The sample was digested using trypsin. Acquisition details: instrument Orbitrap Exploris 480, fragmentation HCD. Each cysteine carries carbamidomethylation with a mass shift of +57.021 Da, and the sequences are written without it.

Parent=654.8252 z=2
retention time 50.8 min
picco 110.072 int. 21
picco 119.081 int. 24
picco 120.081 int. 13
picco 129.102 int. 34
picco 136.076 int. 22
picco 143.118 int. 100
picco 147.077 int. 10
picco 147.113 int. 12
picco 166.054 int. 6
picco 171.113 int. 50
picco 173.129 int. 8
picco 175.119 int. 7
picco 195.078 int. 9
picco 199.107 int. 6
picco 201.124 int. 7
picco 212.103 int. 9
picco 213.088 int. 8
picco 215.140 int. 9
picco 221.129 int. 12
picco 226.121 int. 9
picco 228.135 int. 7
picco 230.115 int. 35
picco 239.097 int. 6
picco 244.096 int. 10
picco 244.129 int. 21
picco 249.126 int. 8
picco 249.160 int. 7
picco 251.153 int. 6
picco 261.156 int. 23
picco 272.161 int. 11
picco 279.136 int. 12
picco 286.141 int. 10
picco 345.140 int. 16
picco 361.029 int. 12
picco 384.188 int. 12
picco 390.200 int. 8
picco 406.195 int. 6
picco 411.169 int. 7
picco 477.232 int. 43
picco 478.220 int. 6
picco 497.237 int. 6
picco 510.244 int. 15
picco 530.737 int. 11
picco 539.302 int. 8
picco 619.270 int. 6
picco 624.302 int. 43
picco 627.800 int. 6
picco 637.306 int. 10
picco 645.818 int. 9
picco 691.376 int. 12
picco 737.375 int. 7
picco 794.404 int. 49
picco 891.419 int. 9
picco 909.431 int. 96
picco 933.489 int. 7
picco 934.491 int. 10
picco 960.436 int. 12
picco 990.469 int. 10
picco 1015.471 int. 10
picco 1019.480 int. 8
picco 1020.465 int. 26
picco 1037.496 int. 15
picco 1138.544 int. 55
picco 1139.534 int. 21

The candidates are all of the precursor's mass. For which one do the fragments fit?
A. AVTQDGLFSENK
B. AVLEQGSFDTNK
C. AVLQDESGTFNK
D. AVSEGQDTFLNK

A, AVTQDGLFSENK. Per candidate, the matched b and y ions number 12 for A, 6 for B, 4 for C and 5 for D.

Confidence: 99%
Peak annotations: 120.081 imm F; 129.102 y1-H2O; 143.118 a2; 147.113 y1; 171.113 b2; 173.129 int(VT-CO); 201.124 int(VT); 212.103 int(TQ-H2O); 230.115 int(TQ); 244.096 int(QD); 244.129 y2-NH3; 261.156 y2; 272.161 b3; 286.141 int(DGL); 345.140 int(TQD); 390.200 y3; 477.232 y4; 497.237 b5-H2O; 510.244 y9-H2O 2+; 624.302 y5; 645.818 precursor-H2O 2+; 737.375 y6; 794.404 y7; 891.419 y8-H2O; 909.431 y8; 1019.480 y9-H2O; 1020.465 y9-NH3; 1037.496 y9; 1138.544 y10